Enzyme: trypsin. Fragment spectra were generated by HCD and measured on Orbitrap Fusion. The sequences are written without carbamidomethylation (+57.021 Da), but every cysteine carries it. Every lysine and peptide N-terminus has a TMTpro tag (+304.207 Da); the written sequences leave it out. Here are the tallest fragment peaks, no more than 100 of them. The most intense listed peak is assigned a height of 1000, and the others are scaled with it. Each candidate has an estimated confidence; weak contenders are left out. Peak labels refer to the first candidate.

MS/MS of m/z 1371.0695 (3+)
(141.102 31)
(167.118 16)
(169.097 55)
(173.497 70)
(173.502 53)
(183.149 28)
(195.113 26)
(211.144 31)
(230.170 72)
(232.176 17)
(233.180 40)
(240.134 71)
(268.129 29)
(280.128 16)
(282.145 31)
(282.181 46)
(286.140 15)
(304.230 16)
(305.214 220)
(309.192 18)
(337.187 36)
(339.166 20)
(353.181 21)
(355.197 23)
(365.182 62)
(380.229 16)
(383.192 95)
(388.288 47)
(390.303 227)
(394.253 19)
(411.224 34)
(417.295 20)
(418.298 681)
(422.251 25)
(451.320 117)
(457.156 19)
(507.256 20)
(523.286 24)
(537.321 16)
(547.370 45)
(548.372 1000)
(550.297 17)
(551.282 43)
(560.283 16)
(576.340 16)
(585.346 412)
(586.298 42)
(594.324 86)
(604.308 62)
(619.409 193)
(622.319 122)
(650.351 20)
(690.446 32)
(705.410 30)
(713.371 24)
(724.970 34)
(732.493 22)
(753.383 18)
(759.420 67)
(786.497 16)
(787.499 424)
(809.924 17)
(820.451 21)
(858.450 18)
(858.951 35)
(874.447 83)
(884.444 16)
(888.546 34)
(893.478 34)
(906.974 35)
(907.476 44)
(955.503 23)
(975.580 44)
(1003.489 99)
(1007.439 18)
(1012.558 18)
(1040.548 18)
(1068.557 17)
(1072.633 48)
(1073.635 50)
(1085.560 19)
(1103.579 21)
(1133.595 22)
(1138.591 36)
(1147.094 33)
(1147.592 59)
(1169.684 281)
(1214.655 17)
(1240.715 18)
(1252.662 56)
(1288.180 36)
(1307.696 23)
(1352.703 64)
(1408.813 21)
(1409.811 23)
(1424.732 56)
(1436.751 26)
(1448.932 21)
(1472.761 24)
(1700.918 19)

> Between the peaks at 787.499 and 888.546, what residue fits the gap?
That is a gap of 101.047, so it matches threonine (T) (residue mass 101.048).

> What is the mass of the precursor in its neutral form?
4110.187 Da; that is (m/z − 1.00728) times 3.

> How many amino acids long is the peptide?
Number of residues: 36.

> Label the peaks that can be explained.
451.320 -> y1, 548.372 -> y2, 619.409 -> y3, 690.446 -> y4, 787.499 -> y5, 394.253 -> y5++, 888.546 -> y6, 975.580 -> y7, 1072.633 -> y8, 1169.684 -> y9, 585.346 -> y9++, 1240.715 -> y10, 1408.813 -> y12, 418.298 -> b1, 759.420 -> b4, 874.447 -> b5, 1003.489 -> b6, 1424.732 -> b10, 809.924 -> b12++, 858.450 -> b13++, 906.974 -> b14++, 955.503 -> b15++, 1103.579 -> b19++, 1147.094 -> b20++, 576.340 -> y9-H2O++, 390.303 -> a1, 141.102 -> internal PA-CO, 167.118 -> internal PP-CO, 169.097 -> internal PA, 183.149 -> internal PL-CO, 195.113 -> internal PP, 211.144 -> internal PL, 240.134 -> internal PAA, 268.129 -> internal PST-H2O, 282.145 -> internal PPS, 282.181 -> internal PLA, 286.140 -> internal PST, 337.187 -> internal PAAP, 353.181 -> internal APPS, 383.192 -> internal PPST, 411.224 -> internal PLAE, 422.251 -> internal PPAR, 457.156 -> internal PEDD, 551.282 -> internal PPSTPA, 305.214 -> cleaved tag, 858.951 -> b13++ isotope, 907.476 -> b14++ isotope, 1073.635 -> y8 isotope, 1147.592 -> b20++ isotope, 1409.811 -> y12 isotope

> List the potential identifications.
- LPEDDEPPARPPPPPPAGASPLAEPAAPPSTPAAPK - firm

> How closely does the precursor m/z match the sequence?
Error -1.4 ppm vs. calculated m/z 1371.0714.

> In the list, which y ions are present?
y1, y2, y3, y4, y5, y6, y7, y8, y9, y10 and y12.

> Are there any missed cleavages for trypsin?
No.